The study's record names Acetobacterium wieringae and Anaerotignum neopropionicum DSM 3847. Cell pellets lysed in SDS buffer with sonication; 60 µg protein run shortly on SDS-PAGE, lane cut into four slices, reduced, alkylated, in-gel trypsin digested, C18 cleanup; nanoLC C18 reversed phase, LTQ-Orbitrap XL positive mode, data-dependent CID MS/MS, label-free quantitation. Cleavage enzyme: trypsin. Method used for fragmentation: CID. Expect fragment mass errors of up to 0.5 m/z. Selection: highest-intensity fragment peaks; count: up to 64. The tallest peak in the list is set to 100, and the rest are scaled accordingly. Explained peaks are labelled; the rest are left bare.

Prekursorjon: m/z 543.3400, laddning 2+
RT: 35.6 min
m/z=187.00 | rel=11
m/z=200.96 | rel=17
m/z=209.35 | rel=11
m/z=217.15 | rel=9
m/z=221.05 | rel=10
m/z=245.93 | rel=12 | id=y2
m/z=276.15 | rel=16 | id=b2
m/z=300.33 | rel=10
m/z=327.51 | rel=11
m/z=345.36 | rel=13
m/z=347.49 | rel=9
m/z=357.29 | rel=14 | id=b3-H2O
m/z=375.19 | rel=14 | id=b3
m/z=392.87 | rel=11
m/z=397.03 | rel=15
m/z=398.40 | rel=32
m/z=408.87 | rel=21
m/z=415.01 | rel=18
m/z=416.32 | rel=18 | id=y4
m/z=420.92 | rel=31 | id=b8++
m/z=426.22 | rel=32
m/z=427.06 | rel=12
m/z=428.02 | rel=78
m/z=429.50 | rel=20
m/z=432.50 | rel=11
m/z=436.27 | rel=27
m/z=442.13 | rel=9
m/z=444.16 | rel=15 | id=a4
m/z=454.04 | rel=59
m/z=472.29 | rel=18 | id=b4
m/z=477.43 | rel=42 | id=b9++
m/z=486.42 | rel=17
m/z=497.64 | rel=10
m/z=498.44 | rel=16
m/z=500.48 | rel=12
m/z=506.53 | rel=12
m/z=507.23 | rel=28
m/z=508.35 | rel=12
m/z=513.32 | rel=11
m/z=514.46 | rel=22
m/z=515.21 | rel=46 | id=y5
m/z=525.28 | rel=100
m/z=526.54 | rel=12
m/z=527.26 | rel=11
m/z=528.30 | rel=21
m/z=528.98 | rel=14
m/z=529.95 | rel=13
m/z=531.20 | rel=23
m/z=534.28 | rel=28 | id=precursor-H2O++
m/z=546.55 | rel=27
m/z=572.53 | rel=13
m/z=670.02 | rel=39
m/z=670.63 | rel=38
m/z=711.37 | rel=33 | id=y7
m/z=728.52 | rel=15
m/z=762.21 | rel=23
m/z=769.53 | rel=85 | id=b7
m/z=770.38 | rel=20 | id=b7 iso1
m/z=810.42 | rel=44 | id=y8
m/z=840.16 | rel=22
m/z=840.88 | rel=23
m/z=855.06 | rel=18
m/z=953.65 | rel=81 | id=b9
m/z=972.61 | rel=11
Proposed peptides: {"FKVPVVVALN": "almost certain"}
Molecular formula: C53H88N12O12; Calculated mass: 1084.6645 Da; Matched intensity: 34%; Cleavages seen: 8 of 9; Protein: Formate--tetrahydrofolate ligase (fhs_3, A0A1F2PFH9); Position in protein: 370-379; Species: Acetobacterium wieringae; Neutral mass: 1084.665 Da; Order not fixed by the main ion series: F1-K2